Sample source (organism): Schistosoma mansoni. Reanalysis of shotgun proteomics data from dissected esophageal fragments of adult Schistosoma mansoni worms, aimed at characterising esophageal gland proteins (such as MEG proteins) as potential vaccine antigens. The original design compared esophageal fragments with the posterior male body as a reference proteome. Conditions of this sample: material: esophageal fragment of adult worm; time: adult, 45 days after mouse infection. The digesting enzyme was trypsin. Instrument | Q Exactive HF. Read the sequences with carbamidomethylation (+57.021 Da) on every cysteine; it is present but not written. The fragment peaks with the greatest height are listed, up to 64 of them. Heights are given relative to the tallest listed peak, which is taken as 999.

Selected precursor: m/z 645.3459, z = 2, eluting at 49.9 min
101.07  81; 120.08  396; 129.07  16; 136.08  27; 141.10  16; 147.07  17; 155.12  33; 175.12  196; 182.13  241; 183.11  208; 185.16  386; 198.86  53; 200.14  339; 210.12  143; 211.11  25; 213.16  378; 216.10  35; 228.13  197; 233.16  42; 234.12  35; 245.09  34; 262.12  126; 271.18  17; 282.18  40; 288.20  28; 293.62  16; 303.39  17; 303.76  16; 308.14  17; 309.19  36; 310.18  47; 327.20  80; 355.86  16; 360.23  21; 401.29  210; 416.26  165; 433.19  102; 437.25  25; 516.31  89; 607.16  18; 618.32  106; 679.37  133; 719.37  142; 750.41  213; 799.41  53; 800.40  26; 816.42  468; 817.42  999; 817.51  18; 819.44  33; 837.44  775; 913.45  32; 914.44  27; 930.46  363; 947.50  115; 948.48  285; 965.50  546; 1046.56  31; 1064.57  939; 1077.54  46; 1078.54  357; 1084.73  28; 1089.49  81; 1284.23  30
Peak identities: y1 +R 175.12; y2 +L 288.20; y3 +Q 416.26; y5 +SD 618.32; y6 +T 719.37; y7 +P 816.42; y8 +N 930.46; y9 +F 1077.54; b2 +VL 213.16; b3 +F 360.23; y2-NH3 271.18; a2 185.16; Q immonium 101.07; F immonium 120.08
Putative peptide: VLFNPTSDQLR 0.99
Calculated mass: 1288.6776 Da
Bond coverage: 8 of 10
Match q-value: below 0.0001
Order taken from the database: V1-L2, S7-D8